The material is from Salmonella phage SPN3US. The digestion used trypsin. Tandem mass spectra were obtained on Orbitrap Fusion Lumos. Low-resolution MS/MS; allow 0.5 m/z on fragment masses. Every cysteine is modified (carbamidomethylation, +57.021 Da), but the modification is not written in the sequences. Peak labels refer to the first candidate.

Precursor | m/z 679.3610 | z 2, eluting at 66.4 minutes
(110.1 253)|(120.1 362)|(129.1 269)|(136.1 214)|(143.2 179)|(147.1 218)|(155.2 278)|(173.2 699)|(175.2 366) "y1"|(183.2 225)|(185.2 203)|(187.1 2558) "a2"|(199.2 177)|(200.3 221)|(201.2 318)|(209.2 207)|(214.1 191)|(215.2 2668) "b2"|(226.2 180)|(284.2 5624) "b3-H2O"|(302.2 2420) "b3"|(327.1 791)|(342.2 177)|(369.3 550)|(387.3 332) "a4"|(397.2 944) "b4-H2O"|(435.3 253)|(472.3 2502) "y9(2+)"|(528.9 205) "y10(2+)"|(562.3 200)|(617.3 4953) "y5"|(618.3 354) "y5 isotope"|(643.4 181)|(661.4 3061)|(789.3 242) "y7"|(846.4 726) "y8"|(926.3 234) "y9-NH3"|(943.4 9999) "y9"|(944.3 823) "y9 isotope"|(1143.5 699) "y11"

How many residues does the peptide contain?
13 residues in total.

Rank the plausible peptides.
TLSIPGGDPLMTR
Assignment confidence: 0.99

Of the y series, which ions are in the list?
y1, y5, y7, y8, y9, y10 and y11.

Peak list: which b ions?
b2 and b3.